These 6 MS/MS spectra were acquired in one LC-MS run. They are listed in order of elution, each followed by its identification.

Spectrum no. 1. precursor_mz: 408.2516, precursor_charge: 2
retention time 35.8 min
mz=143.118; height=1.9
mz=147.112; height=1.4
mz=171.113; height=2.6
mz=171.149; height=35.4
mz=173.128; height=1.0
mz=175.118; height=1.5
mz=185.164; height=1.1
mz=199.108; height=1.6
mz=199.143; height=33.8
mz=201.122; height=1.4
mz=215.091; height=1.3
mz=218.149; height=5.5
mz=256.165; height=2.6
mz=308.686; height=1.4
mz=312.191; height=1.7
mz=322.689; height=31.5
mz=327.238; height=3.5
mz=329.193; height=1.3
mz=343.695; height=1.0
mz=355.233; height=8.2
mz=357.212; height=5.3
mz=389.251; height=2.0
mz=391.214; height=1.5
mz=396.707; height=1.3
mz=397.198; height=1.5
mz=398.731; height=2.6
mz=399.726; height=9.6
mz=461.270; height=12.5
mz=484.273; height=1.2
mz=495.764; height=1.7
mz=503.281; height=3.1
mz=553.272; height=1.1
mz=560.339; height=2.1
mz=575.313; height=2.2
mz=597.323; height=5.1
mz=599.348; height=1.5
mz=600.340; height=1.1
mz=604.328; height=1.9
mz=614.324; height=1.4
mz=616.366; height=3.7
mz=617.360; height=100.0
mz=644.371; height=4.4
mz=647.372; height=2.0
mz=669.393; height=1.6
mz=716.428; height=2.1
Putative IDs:
* VVGVGSAVK	high
Calculated mass: 814.4913 Da | Mass error: -3.2 ppm | Explained intensity: 67%
Peak labels: [(143.118, "AV-CO internal"), (147.112, "y(1)"), (171.113, "AV internal"), (171.149, "a(2)"), (199.143, "b(2)"), (256.165, "b(3)"), (327.238, "a(4)"), (355.233, "b(4)"), (461.270, "y(5)"), (560.339, "y(6)"), (599.348, "y(7)-H2O"), (617.360, "y(7)"), (669.393, "b(8)"), (716.428, "y(8)")]

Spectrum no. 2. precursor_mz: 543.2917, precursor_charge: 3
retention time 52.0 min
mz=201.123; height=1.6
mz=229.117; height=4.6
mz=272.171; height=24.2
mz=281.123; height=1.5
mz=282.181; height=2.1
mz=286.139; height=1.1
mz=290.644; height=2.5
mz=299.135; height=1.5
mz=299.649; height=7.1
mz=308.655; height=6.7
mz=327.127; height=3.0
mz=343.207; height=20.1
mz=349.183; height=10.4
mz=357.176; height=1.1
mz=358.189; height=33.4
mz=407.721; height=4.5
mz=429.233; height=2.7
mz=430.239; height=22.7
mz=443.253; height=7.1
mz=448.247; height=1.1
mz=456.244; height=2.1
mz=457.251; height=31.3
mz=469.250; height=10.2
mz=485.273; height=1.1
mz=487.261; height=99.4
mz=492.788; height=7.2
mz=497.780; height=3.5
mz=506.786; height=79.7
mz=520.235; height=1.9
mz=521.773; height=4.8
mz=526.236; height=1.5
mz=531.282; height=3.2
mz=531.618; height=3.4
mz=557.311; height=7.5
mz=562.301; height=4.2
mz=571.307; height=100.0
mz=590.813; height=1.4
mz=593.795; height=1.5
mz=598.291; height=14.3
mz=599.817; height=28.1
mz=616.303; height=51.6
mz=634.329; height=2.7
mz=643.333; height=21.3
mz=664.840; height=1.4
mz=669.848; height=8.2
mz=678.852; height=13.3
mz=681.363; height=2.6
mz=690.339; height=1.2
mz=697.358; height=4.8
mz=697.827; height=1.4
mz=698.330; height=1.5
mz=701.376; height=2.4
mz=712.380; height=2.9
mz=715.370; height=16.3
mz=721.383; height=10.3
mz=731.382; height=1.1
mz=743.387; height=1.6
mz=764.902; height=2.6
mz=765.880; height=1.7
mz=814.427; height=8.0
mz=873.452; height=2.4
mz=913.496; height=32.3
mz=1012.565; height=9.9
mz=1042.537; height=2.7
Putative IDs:
* VSLEKGEAVVEGSAPR	very high
Calculated mass: 1626.8577 Da | Mass error: -2.7 ppm | Explained intensity: 91%
Peak labels: [(201.123, "SL internal"), (229.117, "VE internal"), (272.171, "y(2)"), (282.181, "b(3)-H2O"), (286.139, "VEG internal"), (299.649, "y(6)-H2O 2+"), (308.655, "y(6) 2+"), (343.207, "y(3)"), (349.183, "y(7)-H2O 2+"), (357.176, "GEAV internal"), (358.189, "y(7) 2+"), (407.721, "b(8) 2+"), (429.233, "b(4)"), (430.239, "y(4)"), (448.247, "b(9)-H2O 2+"), (457.251, "b(9) 2+"), (469.250, "y(5)-H2O"), (487.261, "y(5)"), (497.780, "b(10)-H2O 2+"), (506.786, "b(10) 2+"), (562.301, "b(11)-H2O 2+"), (571.307, "b(11) 2+"), (590.813, "b(12)-H2O 2+"), (598.291, "y(6)-H2O"), (599.817, "b(12) 2+"), (616.303, "y(6)"), (634.329, "b(13)-H2O 2+"), (643.333, "b(13) 2+"), (664.840, "y(13) 2+"), (669.848, "b(14)-H2O 2+"), (678.852, "b(14) 2+"), (697.358, "y(7)-H2O"), (712.380, "y(14)-H2O 2+"), (715.370, "y(7)"), (721.383, "y(14) 2+"), (743.387, "b(7)"), (764.902, "y(15) 2+"), (814.427, "b(8)"), (913.496, "b(9)"), (1012.565, "b(10)")]

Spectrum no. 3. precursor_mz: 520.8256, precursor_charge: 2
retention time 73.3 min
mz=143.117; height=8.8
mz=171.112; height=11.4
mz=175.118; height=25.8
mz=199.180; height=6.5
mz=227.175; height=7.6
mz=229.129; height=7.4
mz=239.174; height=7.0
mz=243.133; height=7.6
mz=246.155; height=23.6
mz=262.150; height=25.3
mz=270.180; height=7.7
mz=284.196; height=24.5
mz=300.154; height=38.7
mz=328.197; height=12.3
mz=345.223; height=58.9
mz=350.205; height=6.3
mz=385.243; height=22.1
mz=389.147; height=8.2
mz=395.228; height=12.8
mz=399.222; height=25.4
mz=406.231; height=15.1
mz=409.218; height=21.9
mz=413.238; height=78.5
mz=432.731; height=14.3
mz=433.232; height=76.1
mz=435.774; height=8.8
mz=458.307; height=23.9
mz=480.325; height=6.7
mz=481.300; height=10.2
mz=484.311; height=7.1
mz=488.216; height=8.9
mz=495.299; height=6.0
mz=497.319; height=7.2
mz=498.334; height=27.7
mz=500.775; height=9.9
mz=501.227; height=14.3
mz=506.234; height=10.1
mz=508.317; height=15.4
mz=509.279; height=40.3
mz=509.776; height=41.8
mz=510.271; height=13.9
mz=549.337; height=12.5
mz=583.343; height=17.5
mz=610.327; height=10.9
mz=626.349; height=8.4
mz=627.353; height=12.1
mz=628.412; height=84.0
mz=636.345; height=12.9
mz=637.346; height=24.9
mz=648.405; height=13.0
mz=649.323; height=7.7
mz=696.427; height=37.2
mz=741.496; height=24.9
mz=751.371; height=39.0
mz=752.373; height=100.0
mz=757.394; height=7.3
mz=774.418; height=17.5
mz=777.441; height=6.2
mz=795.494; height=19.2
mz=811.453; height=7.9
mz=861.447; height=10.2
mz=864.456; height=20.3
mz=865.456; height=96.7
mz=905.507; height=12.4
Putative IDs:
* LGEILGIVAR	very high
Calculated mass: 1039.6390 Da | Mass error: -2.2 ppm | Explained intensity: 39%
Peak labels: [(143.117, "a(2)"), (171.112, "b(2)"), (175.118, "y(1)"), (229.129, "y(2)-NH3"), (246.155, "y(2)"), (270.180, "GIV internal"), (284.196, "ILG internal"), (300.154, "b(3)"), (328.197, "y(3)-NH3"), (345.223, "y(3)"), (385.243, "a(4)"), (395.228, "b(4)-H2O"), (413.238, "b(4)"), (435.774, "y(8) 2+"), (458.307, "y(4)"), (583.343, "b(6)"), (628.412, "y(6)"), (696.427, "b(7)"), (741.496, "y(7)"), (795.494, "b(8)")]

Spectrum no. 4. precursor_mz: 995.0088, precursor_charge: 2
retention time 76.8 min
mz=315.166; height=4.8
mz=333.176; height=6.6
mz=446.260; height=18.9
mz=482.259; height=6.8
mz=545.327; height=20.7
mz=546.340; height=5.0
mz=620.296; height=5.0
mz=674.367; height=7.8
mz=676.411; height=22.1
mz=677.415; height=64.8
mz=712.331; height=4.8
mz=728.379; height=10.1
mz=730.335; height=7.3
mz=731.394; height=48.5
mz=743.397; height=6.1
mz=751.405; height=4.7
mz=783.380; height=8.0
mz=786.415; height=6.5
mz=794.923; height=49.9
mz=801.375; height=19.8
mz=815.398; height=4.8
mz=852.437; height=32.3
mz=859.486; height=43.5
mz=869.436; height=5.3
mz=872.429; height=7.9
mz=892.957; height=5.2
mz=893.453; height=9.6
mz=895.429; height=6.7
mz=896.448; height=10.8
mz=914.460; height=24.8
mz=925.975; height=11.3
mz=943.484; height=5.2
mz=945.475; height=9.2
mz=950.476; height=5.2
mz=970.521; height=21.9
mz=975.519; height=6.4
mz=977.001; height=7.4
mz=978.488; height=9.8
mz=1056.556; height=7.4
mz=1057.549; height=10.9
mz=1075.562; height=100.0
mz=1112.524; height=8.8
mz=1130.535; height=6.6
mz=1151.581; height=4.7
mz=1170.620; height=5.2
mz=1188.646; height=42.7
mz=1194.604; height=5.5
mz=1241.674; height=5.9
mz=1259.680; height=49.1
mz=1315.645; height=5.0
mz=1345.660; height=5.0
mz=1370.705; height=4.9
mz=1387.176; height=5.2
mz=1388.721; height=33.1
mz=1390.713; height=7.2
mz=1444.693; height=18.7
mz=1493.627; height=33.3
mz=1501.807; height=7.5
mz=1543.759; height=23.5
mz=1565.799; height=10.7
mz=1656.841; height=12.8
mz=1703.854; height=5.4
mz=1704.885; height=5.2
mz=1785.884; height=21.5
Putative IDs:
* VWDSLEALSEKGEVLEGK	very high
Calculated mass: 1988.0102 Da | Mass error: -3.6 ppm | Explained intensity: 71%
Peak labels: [(315.166, "y(3)-H2O"), (333.176, "y(3)"), (446.260, "y(4)"), (545.327, "y(5)"), (674.367, "y(6)"), (712.331, "b(6)-H2O"), (730.335, "b(6)"), (731.394, "y(7)"), (751.405, "y(14) 2+"), (786.415, "y(15)-NH3 2+"), (794.923, "y(15) 2+"), (801.375, "b(7)"), (852.437, "y(16) 2+"), (859.486, "y(8)"), (893.453, "b(16) 2+"), (896.448, "b(8)-H2O"), (914.460, "b(8)"), (945.475, "y(17) 2+"), (970.521, "y(9)-H2O"), (1057.549, "y(10)-H2O"), (1075.562, "y(10)"), (1112.524, "b(10)-H2O"), (1130.535, "b(10)"), (1188.646, "y(11)"), (1241.674, "y(12)-H2O"), (1259.680, "y(12)"), (1315.645, "b(12)"), (1370.705, "y(13)-H2O"), (1388.721, "y(13)"), (1444.693, "b(13)"), (1501.807, "y(14)"), (1543.759, "b(14)"), (1656.841, "b(15)"), (1703.854, "y(16)"), (1785.884, "b(16)")]

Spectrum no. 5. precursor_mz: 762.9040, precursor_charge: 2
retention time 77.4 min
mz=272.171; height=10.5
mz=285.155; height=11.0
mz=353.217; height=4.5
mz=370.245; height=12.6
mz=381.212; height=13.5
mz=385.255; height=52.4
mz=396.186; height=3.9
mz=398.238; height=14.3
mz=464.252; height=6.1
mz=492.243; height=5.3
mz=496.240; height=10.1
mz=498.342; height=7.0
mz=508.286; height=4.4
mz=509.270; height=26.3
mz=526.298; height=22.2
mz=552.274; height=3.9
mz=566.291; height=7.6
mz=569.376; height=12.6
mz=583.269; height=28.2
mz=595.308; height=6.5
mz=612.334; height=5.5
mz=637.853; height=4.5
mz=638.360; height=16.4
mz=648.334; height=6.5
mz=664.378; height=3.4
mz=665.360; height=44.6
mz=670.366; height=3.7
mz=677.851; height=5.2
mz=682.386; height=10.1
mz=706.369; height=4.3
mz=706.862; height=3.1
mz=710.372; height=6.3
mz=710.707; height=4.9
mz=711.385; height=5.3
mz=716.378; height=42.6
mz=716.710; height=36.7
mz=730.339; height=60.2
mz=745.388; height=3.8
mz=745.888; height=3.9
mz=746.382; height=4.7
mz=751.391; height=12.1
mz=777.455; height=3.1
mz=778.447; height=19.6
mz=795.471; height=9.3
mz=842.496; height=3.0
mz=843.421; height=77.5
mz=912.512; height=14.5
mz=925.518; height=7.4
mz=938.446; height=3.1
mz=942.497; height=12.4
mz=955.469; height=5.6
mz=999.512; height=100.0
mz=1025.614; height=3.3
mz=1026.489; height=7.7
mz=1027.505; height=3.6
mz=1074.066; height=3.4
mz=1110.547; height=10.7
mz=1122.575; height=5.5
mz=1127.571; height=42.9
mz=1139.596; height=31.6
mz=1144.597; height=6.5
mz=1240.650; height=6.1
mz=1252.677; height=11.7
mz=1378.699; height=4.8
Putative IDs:
* IGNLQGVIFSDYAK	very high
Calculated mass: 1523.7984 Da | Mass error: -3.2 ppm | Explained intensity: 61%
Peak labels: [(285.155, "b(3)"), (370.245, "a(4)"), (381.212, "y(3)"), (398.238, "b(4)"), (496.240, "y(4)"), (508.286, "b(5)-H2O"), (509.270, "b(5)-NH3"), (526.298, "b(5)"), (566.291, "b(6)-NH3"), (583.269, "y(5)"), (664.378, "b(7)-H2O"), (665.360, "b(7)-NH3"), (677.851, "y(12) 2+"), (682.386, "b(7)"), (706.369, "y(13) 2+"), (730.339, "y(6)"), (777.455, "b(8)-H2O"), (778.447, "b(8)-NH3"), (795.471, "b(8)"), (843.421, "y(7)"), (925.518, "b(9)-NH3"), (942.497, "y(8)"), (999.512, "y(9)"), (1110.547, "y(10)-NH3"), (1127.571, "y(10)"), (1144.597, "b(11)"), (1240.650, "y(11)"), (1378.699, "b(13)")]

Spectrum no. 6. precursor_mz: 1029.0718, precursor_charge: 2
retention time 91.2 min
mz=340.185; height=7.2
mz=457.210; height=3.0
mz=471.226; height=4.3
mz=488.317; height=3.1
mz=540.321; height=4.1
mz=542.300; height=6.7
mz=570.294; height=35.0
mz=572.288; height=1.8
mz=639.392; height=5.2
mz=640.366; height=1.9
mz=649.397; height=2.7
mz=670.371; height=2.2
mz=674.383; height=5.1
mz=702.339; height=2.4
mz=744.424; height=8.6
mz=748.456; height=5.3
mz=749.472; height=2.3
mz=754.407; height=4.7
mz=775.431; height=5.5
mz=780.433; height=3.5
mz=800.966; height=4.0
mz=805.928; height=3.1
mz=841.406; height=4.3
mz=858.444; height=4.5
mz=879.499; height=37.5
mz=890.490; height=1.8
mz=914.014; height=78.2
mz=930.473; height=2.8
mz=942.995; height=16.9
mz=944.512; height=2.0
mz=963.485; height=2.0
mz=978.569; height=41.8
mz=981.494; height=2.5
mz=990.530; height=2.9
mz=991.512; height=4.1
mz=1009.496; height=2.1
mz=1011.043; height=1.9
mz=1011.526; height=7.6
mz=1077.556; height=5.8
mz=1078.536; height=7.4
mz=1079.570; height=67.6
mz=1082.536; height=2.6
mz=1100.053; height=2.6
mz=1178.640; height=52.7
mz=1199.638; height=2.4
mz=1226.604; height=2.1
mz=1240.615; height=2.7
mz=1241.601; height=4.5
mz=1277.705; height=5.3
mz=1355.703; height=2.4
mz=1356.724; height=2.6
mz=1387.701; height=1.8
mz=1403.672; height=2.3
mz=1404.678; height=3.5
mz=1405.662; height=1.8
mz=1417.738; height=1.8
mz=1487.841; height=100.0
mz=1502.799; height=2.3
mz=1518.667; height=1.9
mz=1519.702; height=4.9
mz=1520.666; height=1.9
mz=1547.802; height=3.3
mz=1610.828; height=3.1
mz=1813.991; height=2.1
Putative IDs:
* MVPEIPLVVPEVNPDALPK	very high
Calculated mass: 2056.1278 Da | Mass error: +0.6 ppm | Explained intensity: 73%
Peak labels: [(340.185, "PEI internal"), (457.210, "b(4)"), (542.300, "a(5)"), (570.294, "b(5)"), (640.366, "y(6)"), (744.424, "y(14) 2+"), (754.407, "y(7)"), (780.433, "b(7)"), (800.966, "y(15) 2+"), (879.499, "b(8)"), (914.014, "y(17) 2+"), (978.569, "b(9)"), (1079.570, "y(10)"), (1178.640, "y(11)"), (1277.705, "y(12)"), (1487.841, "y(14)")]

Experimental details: Proteolysis was carried out with trypsin. Instrument and fragmentation method: LTQ Orbitrap Velos, CID.